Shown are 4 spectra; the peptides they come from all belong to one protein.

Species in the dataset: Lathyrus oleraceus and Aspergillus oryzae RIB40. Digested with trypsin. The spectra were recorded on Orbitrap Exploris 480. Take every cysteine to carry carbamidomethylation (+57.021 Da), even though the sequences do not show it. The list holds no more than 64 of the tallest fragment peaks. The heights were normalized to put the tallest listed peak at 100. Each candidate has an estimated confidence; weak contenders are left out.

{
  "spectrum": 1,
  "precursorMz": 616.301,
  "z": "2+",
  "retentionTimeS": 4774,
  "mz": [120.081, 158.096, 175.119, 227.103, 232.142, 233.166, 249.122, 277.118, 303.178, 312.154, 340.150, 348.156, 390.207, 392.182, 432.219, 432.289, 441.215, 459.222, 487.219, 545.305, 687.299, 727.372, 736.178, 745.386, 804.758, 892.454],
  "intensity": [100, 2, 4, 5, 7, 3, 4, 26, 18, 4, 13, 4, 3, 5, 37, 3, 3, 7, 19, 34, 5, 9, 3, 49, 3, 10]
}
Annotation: y1 175.119 | y2 232.142 | y3 303.178 | y4 432.219 | y5 545.305 | y7 745.386 | y8 892.454 | b3 340.150 | b4 487.219 | b6 687.299 | y7-H2O 727.372 | a3 312.154 | a4 459.222 | int(FE-CO) 249.122 | int(FE) 277.118 | int(FEA) 348.156 | Imm-F 120.081
Assignment: [-17.0265]-QDLFEAIEAGR
Match probability: 99%

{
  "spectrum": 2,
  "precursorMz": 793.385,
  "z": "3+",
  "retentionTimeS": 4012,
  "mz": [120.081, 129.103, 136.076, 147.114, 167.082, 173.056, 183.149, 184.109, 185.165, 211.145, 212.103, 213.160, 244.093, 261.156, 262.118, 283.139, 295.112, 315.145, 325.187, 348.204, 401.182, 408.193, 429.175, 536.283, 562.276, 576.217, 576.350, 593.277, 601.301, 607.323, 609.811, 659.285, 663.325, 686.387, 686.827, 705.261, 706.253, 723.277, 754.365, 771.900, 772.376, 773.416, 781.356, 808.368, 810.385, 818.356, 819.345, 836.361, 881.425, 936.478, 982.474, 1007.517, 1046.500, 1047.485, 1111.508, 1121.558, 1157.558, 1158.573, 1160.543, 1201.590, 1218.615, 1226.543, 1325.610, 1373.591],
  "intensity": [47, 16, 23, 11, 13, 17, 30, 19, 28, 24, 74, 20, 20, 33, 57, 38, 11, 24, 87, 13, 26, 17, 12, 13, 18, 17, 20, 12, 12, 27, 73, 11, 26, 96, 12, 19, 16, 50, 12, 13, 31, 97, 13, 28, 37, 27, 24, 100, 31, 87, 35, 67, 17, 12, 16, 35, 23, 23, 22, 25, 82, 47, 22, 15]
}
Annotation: y1 147.114 | y2 261.156 | y6 686.387 | y7 773.416 | y8 936.478 | y9 1007.517 | y10 1121.558 | y11 1218.615 | y11^2 609.811 | y14^2 771.900 | b2 173.056 | b3 244.093 | b5 429.175 | b7 723.277 | b8 836.361 | b10 1046.500 | b11 1160.543 | y1-H2O 129.103 | y11-NH3 1201.590 | y11-NH3^2 601.301 | b7-H2O 705.261 | b7-NH3 706.253 | b8-H2O 818.356 | a8 808.368 | int(IP-CO) 183.149 | int(NP-CO) 184.109 | int(IP) 211.145 | int(NP) 212.103 | int(PNA) 283.139 | int(M[+15.9949]F) 295.112 | int(PLN) 325.187 | int(M[+15.9949]FI) 408.193 | int(PLNPN) 536.283 | int(PLNPNA) 607.323 | Imm-F 120.081 | Imm-Y 136.076
Assignment: DGAGQM[+15.9949]FIPLNPNAYSPNTLNK
Match probability: 99%

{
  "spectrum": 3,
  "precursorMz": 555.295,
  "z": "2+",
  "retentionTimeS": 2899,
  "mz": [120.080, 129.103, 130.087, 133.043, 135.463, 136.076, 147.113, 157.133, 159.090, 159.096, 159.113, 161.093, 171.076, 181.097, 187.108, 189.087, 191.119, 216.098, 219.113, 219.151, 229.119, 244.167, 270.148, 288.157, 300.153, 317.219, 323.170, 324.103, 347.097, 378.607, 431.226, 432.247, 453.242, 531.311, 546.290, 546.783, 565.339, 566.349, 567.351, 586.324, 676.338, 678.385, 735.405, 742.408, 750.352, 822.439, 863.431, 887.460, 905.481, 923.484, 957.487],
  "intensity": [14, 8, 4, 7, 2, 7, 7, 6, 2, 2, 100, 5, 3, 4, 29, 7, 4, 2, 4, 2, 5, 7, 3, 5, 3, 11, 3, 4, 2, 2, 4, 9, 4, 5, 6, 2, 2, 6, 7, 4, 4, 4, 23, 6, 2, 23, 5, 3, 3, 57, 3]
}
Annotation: y1 147.113 | y3 317.219 | y4 432.247 | y5 531.311 | y6 678.385 | y7 735.405 | y8 822.439 | y9 923.484 | b2 187.108 | b3 288.157 | y1-H2O 129.103 | y1-NH3 130.087 | y9-H2O 905.481 | y9-H2O^2 453.242 | b3-H2O 270.148 | a2 159.113 | precursor-H2O^2 546.290 | precursor-NH3^2 546.783 | int(TS-CO) 161.093 | int(TS-H2O) 171.076 | int(TS) 189.087 | Imm-F 120.080
Assignment: SVTSGFVDGIK
Match probability: 99%

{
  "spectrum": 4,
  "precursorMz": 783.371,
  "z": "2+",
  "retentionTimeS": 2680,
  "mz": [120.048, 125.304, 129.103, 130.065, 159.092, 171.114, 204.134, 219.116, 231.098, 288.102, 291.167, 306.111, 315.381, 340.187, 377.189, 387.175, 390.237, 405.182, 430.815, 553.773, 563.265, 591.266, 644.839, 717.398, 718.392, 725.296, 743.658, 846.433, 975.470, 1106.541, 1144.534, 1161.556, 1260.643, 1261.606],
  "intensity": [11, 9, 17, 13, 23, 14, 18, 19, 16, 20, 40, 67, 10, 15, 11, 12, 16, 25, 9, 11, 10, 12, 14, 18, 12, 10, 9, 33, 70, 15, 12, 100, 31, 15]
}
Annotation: y2 204.134 | y3 291.167 | y4 390.237 | y7 717.398 | y8 846.433 | y9 975.470 | y10 1161.556 | y11 1260.643 | b3 306.111 | b4 405.182 | b5 591.266 | y1-H2O 129.103 | y10-NH3 1144.534 | b3-H2O 288.102 | b4-H2O 387.175 | a4 377.189 | a5 563.265 | Imm-W 159.092
Assignment: ASM[+15.9949]VWEEAQQVSGK
Match probability: 99%

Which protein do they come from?
Catalase B (catB, Q877A8, Aspergillus oryzae).

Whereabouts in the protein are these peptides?
ASMVWEEAQQVSGK (273-286), QDLFEAIEAGR (293-303), DGAGQMFIPLNPNAYSPNTLNK (419-440), SVTSGFVDGIK (699-709).

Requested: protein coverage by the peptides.
8% (58 of 725 residues).